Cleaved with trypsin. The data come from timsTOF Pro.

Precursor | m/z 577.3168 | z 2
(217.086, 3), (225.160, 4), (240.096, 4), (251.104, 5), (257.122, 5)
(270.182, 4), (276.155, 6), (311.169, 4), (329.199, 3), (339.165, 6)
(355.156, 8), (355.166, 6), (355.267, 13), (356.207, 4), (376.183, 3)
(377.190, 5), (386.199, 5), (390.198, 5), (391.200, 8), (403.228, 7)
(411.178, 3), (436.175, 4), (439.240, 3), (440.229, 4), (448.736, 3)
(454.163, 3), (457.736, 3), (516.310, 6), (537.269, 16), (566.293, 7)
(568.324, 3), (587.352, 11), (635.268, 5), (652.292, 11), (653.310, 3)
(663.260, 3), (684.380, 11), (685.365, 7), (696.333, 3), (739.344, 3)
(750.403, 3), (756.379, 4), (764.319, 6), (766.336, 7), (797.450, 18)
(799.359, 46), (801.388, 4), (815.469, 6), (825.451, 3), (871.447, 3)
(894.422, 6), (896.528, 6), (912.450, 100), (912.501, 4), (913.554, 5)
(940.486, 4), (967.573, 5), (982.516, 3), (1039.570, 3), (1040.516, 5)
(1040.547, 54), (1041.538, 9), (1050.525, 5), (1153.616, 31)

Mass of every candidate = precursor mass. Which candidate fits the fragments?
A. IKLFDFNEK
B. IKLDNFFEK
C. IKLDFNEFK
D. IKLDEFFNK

Choice A, IKLFDFNEK.

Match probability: 99%
Fragment ions: 276.155 -> y2, 390.198 -> y3, 537.269 -> y4, 652.292 -> y5, 799.359 -> y6, 912.450 -> y7, 1040.547 -> y8, 355.267 -> b3, 635.268 -> y5-NH3, 894.422 -> y7-H2O, 225.160 -> b2-NH3, 1153.616 -> precursor, 376.183 -> internal LFD